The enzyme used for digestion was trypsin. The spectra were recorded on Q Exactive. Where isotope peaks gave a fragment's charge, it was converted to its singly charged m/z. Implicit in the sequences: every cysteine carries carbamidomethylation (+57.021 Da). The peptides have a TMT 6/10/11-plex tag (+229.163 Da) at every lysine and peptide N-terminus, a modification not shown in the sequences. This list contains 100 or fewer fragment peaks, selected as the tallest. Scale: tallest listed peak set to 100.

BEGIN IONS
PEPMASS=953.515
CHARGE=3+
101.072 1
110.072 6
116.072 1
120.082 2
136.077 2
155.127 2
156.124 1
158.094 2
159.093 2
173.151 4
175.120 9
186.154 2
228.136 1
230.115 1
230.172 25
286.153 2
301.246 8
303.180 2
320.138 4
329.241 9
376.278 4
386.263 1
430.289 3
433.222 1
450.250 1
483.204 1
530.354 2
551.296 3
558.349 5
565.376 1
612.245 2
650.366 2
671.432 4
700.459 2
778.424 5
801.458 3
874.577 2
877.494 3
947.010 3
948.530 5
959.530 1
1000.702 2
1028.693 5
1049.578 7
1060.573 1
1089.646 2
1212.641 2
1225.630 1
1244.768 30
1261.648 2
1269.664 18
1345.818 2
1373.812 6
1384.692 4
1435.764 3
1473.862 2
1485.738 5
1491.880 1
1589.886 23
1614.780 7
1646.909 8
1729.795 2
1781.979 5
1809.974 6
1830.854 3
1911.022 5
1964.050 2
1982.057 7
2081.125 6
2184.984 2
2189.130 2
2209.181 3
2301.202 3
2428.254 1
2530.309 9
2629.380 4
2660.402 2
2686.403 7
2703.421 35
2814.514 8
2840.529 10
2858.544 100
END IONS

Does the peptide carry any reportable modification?
Negative.

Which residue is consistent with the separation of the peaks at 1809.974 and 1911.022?
The interval measures 101.048 and matches threonine (T), residue mass 101.048.

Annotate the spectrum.
imm Q 101.072; imm F 120.082; imm Y 136.077; y1-NH3 158.094; y1 175.120; int(VQ) 228.136; int(TQ) 230.115; intact tag 230.172; y3-NH3 286.153; a1 301.246; y3 303.180; b1 329.241; b2 430.289; y4-NH3 433.222; y4 450.250; a3 530.354; y5 551.296; b3 558.349; b6^2 565.376; y6 650.366; b4 671.432; int(TQIK) 700.459; y7 778.424; y8 877.494; b13-H2O^2 947.010; y9 948.530; a5 1000.702; b5 1028.693; y10 1049.578; y11 1212.641; b7 1244.768; y12 1269.664; a8 1345.818; b8 1373.812; y13 1384.692; y14 1485.738; b10 1589.886; y15 1614.780; b11 1646.909; a12 1781.979; b12 1809.974; y17 1830.854; b13 1911.022; b14-H2O 1964.050; b14 1982.057; b15 2081.125; b16 2209.181; y19 2301.202; y21 2530.309; precursor 2858.544

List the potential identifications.
VTQIKTDETDGYTAVQVTFGAR
Probability correct: 99%
Alternatives: n/a